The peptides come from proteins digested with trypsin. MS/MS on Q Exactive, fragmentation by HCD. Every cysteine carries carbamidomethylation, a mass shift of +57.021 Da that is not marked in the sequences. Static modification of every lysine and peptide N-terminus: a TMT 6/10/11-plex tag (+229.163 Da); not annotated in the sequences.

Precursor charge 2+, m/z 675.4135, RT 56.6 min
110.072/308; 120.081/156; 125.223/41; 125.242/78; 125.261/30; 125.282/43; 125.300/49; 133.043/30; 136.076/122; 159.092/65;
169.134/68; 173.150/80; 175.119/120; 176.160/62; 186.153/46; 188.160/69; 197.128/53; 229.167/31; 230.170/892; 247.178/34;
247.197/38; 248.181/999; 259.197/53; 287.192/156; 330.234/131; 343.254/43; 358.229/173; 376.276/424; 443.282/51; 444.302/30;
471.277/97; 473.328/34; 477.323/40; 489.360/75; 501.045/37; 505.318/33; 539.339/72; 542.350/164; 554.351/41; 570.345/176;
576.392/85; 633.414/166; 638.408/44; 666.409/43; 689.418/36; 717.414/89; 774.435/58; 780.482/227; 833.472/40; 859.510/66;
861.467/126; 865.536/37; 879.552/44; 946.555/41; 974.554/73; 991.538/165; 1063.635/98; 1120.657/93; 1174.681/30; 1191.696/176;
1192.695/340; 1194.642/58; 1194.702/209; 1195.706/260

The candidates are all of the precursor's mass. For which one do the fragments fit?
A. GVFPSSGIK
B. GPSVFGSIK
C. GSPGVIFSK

B, that is, GPSVFGSIK.

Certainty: almost certain
Peak labels: 230.170 is tag ion, 376.276 is y1, 780.482 is y5, 570.345 is b4, 633.414 is y4, 542.350 is a4, 120.081 is imm F, 287.192 is b1, 861.467 is b7, 1063.635 is y8, 471.277 is b3, 717.414 is b5, 576.392 is y3, 489.360 is y2, 974.554 is b8, 774.435 is b6, 259.197 is a1, 443.282 is a3, 879.552 is y6, 666.409 is prec-H2O++, 946.555 is a8, 833.472 is a7, 689.418 is a5